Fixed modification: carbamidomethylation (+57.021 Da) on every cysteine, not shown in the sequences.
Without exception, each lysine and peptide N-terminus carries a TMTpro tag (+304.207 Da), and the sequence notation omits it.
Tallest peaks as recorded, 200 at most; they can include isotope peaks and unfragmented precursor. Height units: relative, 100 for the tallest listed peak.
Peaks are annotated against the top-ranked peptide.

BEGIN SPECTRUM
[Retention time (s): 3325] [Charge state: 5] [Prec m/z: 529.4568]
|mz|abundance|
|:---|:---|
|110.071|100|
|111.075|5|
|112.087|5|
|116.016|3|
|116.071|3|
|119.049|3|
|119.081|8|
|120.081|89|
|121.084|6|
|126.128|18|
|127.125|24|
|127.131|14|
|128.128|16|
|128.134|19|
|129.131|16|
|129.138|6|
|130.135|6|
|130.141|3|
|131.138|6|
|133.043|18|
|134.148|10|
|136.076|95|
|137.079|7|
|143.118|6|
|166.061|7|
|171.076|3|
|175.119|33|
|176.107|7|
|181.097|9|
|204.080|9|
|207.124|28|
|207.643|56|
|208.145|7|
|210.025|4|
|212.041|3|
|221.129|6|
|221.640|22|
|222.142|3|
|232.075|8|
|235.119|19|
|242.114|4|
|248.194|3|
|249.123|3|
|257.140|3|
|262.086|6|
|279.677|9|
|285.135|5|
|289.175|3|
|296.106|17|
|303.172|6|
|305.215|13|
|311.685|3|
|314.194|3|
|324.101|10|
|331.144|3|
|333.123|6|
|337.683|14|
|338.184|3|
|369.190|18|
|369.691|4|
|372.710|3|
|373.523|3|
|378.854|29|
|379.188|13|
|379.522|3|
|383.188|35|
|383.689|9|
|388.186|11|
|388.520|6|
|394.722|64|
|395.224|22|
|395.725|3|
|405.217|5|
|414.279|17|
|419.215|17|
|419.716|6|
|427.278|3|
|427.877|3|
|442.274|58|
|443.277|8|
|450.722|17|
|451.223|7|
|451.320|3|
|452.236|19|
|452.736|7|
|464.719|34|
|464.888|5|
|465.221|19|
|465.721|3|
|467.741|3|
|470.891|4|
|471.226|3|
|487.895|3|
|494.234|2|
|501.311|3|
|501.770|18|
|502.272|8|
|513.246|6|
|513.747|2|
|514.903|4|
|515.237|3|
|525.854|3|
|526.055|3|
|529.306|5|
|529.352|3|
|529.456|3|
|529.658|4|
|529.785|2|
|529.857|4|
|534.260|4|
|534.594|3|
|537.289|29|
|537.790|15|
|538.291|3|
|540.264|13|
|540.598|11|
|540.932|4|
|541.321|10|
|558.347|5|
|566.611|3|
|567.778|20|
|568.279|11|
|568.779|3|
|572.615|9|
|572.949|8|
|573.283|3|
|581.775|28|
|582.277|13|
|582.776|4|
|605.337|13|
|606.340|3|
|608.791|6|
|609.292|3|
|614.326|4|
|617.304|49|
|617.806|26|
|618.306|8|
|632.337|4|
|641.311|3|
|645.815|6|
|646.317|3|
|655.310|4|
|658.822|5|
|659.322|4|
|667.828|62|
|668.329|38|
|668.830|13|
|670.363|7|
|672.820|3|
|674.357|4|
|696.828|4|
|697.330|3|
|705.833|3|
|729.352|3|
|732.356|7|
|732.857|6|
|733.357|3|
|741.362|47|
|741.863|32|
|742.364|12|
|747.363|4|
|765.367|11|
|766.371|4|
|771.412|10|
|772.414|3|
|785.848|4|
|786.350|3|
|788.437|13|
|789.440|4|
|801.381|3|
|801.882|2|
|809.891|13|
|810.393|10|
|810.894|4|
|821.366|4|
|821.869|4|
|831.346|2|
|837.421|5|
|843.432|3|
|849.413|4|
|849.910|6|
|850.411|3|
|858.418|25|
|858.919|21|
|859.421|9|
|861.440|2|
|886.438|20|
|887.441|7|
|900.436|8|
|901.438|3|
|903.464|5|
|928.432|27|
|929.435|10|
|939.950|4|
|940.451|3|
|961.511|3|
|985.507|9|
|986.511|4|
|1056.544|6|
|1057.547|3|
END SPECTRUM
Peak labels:
  110.071 immonium H
  111.075 immonium H M+1
  112.087 immonium R-NH3
  120.081 immonium F
  121.084 immonium F M+1
  126.128 reporter ion
  127.125 reporter ion
  127.131 reporter ion
  128.128 reporter ion
  128.134 reporter ion
  129.131 reporter ion
  129.138 reporter ion
  130.135 reporter ion
  130.141 reporter ion
  131.138 reporter ion
  133.043 immonium C(cam)
  134.148 reporter ion
  136.076 immonium Y
  137.079 immonium Y M+1
  175.119 y1+
  204.080 internal CA-CO
  207.124 internal PH-CO
  221.129 internal FT-CO
  221.640 b1++
  222.142 b1++ M+1
  232.075 internal CA
  235.119 internal PH
  249.123 internal FT
  257.140 internal HF-CO
  262.086 internal TC
  279.677 y4++
  285.135 internal HF
  296.106 internal YC-CO
  303.172 b2++
  305.215 whole tag
  314.194 y2-NH3+
  324.101 internal YC
  331.144 internal CAV
  333.123 internal TCA
  383.188 b3++
  383.689 b3++ M+1
  388.186 b6+++
  388.520 b6+++ M+1
  394.722 y6++
  395.224 y6++ M+1
  395.725 y6++ M+2
  414.279 a1+
  427.278 y3-NH3+
  442.274 b1+
  443.277 b1+ M+1
  452.236 y7++
  452.736 y7++ M+1
  464.719 b4++
  465.221 b4++ M+1
  465.721 b4++ M+2
  470.891 b8+++
  471.226 b8+++ M+1
  501.770 y8++
  502.272 y8++ M+1
  513.246 b5++
  513.747 b5++ M+1
  525.854 parent-H2O^5
  526.055 parent-NH3^5
  529.456 parent^5
  529.658 parent^5 M+1
  529.857 parent^5 M+2
  537.289 y9++
  537.790 y9++ M+1
  538.291 y9++ M+2
  540.264 y13+++
  540.598 y13+++ M+1
  540.932 y13+++ M+2
  541.321 y4-NH3+
  558.347 y4+
  572.615 y14+++
  572.949 y14+++ M+1
  573.283 y14+++ M+2
  581.775 b6++
  582.277 b6++ M+1
  582.776 b6++ M+2
  605.337 b2+
  606.340 b2+ M+1
  608.791 y10-NH3++
  609.292 y10-NH3++ M+1
  617.304 y10++
  617.806 y10++ M+1
  618.306 y10++ M+2
  655.310 b7++
  658.822 y11-H2O++
  659.322 y11-H2O++ M+1
  667.828 y11++
  668.329 y11++ M+1
  668.830 y11++ M+2
  670.363 y5-NH3+
  696.828 b8-H2O++
  697.330 b8-H2O++ M+1
  705.833 b8++
  732.356 y12-H2O++
  732.857 y12-H2O++ M+1
  733.357 y12-H2O++ M+2
  741.362 y12++
  741.863 y12++ M+1
  742.364 y12++ M+2
  747.363 b3-H2O+
  765.367 b3+
  766.371 b3+ M+1
  771.412 y6-NH3+
  772.414 y6-NH3+ M+1
  785.848 b9++
  786.350 b9++ M+1
  788.437 y6+
  789.440 y6+ M+1
  801.381 y13-NH3++
  801.882 y13-NH3++ M+1
  809.891 y13++
  810.393 y13++ M+1
  810.894 y13++ M+2
  821.366 b10++
  821.869 b10++ M+1
  849.413 y14-H2O++
  849.910 y14-NH3++
  850.411 y14-NH3++ M+1
  858.418 y14++
  858.919 y14++ M+1
  859.421 y14++ M+2
  886.438 y7-NH3+
  887.441 y7-NH3+ M+1
  900.436 a4+
  901.438 a4+ M+1
  903.464 y7+
  928.432 b4+
  929.435 b4+ M+1
  939.950 y15++
  940.451 y15++ M+1
  985.507 y8-NH3+
  986.511 y8-NH3+ M+1
  1056.544 y9-NH3+
  1057.547 y9-NH3+ M+1
Peptide: HYCYPHFTCAVDTENIRR - 99%
PTMs: only the fixed ones | Formula: C109[13C]7H172N32[15N]2O33S2 | Calculated monoisotopic mass: 2642.2443 Da | Error: +1.3 ppm | Explained intensity: 82% | Measured neutral mass: 2642.248 Da

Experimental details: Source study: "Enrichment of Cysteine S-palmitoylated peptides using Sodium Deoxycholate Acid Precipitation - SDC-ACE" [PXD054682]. Species listed for the study: Acyrthosiphon pisum and Mus musculus. Sample details: material: tissue membrane protein fraction (pooled TMT mix of six tissues); tmt channels: kidney, heart, brain, liver, brown adipose tissue, white adipose tissue (2 replicates each), tissue mixture; extract: SDC-ACE enriched de-palmitoylated peptides; method: TMTpro labelling, high pH RP fractionation, Orbitrap Exploris 480, HCD; fraction: high pH fraction 05. Digestion was done with trypsin. Fragmentation | HCD.